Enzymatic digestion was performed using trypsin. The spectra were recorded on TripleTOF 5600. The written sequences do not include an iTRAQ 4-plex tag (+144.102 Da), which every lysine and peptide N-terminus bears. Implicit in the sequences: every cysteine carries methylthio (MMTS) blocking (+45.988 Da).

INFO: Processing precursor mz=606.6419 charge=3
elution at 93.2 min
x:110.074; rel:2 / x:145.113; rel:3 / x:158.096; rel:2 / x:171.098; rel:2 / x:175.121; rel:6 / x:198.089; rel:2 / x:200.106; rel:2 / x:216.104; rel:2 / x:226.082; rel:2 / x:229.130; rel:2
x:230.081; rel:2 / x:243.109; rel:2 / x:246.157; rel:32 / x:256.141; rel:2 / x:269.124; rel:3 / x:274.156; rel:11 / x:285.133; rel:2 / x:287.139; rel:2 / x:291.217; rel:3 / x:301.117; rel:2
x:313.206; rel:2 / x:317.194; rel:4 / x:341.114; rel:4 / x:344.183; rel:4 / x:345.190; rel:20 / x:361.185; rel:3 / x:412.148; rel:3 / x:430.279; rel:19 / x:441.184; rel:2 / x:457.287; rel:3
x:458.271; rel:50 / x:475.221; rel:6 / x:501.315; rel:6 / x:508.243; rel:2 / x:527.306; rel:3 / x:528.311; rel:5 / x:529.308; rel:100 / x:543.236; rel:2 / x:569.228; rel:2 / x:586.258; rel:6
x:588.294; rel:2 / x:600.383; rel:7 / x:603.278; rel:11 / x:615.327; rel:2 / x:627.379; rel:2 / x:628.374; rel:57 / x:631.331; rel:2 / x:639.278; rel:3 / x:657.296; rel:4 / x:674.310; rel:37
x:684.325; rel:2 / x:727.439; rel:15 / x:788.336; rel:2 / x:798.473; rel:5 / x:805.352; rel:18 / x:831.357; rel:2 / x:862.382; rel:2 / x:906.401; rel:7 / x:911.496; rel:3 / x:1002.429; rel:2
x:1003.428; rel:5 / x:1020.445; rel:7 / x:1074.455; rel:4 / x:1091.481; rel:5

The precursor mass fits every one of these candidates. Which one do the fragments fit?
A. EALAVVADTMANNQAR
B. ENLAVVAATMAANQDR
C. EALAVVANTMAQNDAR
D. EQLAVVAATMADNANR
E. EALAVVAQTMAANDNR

C, namely EALAVVANTMAQNDAR. The matched b and y ions number 11 for A, 6 for B, 17 for C, 2 for D and 10 for E.

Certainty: 0.99
Peak assignments: 175.12 y1+ | 246.16 y2+ | 361.19 y3+ | 475.22 y4+ | 603.28 y5+ | 674.31 y6+ | 805.35 y7+ | 906.40 y8+ | 1020.45 y9+ | 1091.48 y10+ | 274.16 b1+ | 345.19 b2+ | 458.27 b3+ | 529.31 b4+ | 628.37 b5+ | 727.44 b6+ | 798.47 b7+ | 229.13 y2-NH3+ | 586.26 y5-NH3+ | 657.30 y6-NH3+ | 788.34 y7-NH3+ | 1002.43 y9-H2O+ | 1003.43 y9-NH3+ | 1074.46 y10-NH3+ | 317.19 a2+ | 430.28 a3+ | 501.32 a4+ | 600.38 a5+ | 243.11 int. QN